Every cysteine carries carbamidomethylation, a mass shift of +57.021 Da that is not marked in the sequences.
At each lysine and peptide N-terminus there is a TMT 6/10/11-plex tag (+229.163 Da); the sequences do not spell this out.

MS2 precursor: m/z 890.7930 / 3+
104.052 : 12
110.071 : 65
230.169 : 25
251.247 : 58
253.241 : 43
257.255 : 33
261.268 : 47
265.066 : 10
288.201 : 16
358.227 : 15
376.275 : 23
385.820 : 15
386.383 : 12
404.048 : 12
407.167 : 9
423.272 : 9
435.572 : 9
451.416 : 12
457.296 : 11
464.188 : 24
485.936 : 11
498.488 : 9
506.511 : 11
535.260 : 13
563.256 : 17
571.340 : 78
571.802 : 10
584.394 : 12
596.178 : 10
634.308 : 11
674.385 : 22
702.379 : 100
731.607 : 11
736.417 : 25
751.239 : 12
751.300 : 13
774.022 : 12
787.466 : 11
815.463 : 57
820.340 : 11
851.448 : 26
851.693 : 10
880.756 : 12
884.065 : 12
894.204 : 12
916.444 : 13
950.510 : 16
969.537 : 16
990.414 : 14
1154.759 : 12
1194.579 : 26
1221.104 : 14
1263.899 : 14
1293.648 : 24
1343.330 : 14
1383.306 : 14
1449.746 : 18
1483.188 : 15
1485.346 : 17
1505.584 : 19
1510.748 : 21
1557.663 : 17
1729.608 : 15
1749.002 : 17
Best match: AGVNMIPGHDGVVEDVDSCIK 0.99
Modifications: only the fixed ones; Calculated monoisotopic mass: 2669.3559 Da; Mass error: +0.5 ppm; Bond coverage: 13 of 20; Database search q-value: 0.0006; Organism: Mytilus galloprovincialis; Neutral mass: 2669.357 Da; Residues the ladder does not order: A1-G2, P7-G8, H9-D10, G11-V12, E14-D15, S18-I20
Fragment ions: M immonium 104.052; H immonium 110.071; tag ion 230.169; b2 358.227; y1 376.275; int. PGHD 407.167; b3 457.296; int. PGHDG 464.188; int. PGHDGV 563.256; b4 571.340; a5 674.385; b5 702.379; y4 736.417; a6 787.466; b6 815.463; y5 851.448; y6 950.510; b8 969.537; y8 1194.579; y9 1293.648; y11 1449.746

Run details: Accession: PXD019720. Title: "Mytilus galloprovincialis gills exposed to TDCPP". This one is from Mytilus galloprovincialis. Digestion was done with trypsin. The measurements were made on LTQ Orbitrap Elite.